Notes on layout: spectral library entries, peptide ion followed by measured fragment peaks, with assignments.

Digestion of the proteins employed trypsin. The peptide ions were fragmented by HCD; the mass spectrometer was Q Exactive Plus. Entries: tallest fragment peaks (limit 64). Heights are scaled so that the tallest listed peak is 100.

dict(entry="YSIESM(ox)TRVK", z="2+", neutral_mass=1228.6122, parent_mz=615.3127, mzs=[86.0968, 97.6630, 101.0711, 102.0553, 110.0714, 120.0810, 129.1022, 130.0858, 136.0755, 147.1125, 159.0766, 171.1128, 173.0915, 173.1285, 175.1188, 178.0860, 187.0715, 200.1026, 201.0860, 201.1235, 215.1388, 218.1493, 223.1072, 227.1755, 233.0910, 243.1337, 244.1656, 246.1810, 251.1027, 258.1438, 276.1564, 300.1538, 317.2191, 346.1746, 353.1805, 369.2026, 389.2386, 433.7210, 458.2655, 458.7673, 490.2635, 493.2263, 501.7757, 503.3252, 528.7711, 533.7789, 560.7756, 583.3120, 586.3590, 587.3264, 592.7679, 597.3747, 598.3494, 606.8220, 650.3649, 673.4008, 737.3914, 802.4356, 848.4214, 866.4321, 915.5129, 979.5070, 1002.5491, 1066.5402], intensities=[100, 22, 8, 16, 13, 11, 70, 24, 92, 52, 7, 8, 8, 23, 17, 8, 7, 6, 6, 10, 17, 9, 35, 10, 7, 18, 7, 11, 41, 7, 11, 9, 7, 27, 8, 6, 16, 9, 7, 8, 11, 8, 12, 8, 20, 19, 7, 21, 8, 8, 8, 10, 16, 9, 6, 29, 28, 32, 7, 42, 13, 18, 14, 6], assignment=["Imm-L/I", "", "", "Imm-E", "", "", "y1-H2O", "y1-NH3", "Imm-Y", "y1", "", "", "", "int. SI-CO", "", "", "", "", "", "int. SI", "int. IE-CO", "", "a2", "", "b2-H2O", "int. IE", "", "y2", "b2", "", "", "", "", "b3-H2O", "", "y6++", "", "y7++", "y8-CH4SO++", "y8-CH4SO++ iso1", "y8++", "b4", "y9-CH4SO++", "y4", "", "y9++", "", "prec-CH4SO++", "", "", "", "", "", "", "y5", "", "y6", "y7-CH4SO", "y7-H2O", "y7", "", "y8", "y9-CH4SO", "y9"])
Assignment confidence: 99%

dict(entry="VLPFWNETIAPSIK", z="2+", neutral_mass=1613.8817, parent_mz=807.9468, mzs=[120.0801, 129.1014, 130.0854, 136.0748, 143.1169, 147.1117, 157.1325, 159.0904, 167.0800, 171.1113, 173.1272, 175.1177, 183.1479, 185.0911, 185.1275, 185.1635, 197.1271, 199.1791, 201.1218, 211.1425, 213.1582, 215.1373, 217.1320, 227.1735, 245.1266, 260.1948, 280.1635, 306.1583, 310.2103, 314.1735, 334.1512, 347.2263, 426.2688, 431.2054, 444.2787, 497.3074, 515.3157, 545.2454, 628.3996, 674.2869, 693.3558, 701.8669, 729.4472, 757.3190, 775.3406, 799.4317, 840.4775, 858.4895, 870.4049, 888.4158, 914.4530, 916.5006, 941.4443, 942.4413, 955.5089, 959.4542, 972.5295, 1022.5410, 1024.6117, 1025.6138, 1141.5824, 1158.6079, 1305.6753, 1402.7284], intensities=[31, 28, 14, 22, 5, 25, 10, 26, 5, 5, 7, 5, 6, 6, 14, 50, 6, 7, 9, 5, 21, 7, 100, 7, 81, 12, 6, 5, 6, 5, 7, 7, 8, 21, 99, 5, 51, 14, 18, 14, 12, 43, 34, 9, 7, 6, 6, 29, 8, 7, 6, 5, 6, 8, 6, 11, 54, 7, 7, 12, 6, 64, 19, 19], assignment=["Imm-F", "y1-H2O", "y1-NH3", "", "", "y1", "int. IA-CO", "Imm-W", "int. PS-H2O", "", "int. SI-CO", "", "int. LP-CO", "int. PS", "int. IA", "a2", "int. TI-H2O", "", "int. SI", "int. LP", "b2", "int. TI", "int. PF-CO", "", "int. PF", "y2", "", "int. FW-CO", "b3", "", "int. FW", "y3", "y4-H2O", "int. PFW", "y4", "y5-H2O", "y5", "int. PFWN", "y6", "int. PFWNE", "y12-NH3++", "y12++", "y7", "", "int. PFWNET", "prec-NH3++", "y8-H2O", "y8", "", "", "", "", "", "", "y9-NH3", "", "y9", "", "", "", "y10-NH3", "y10", "y11", "y12"])
Assignment confidence: 99%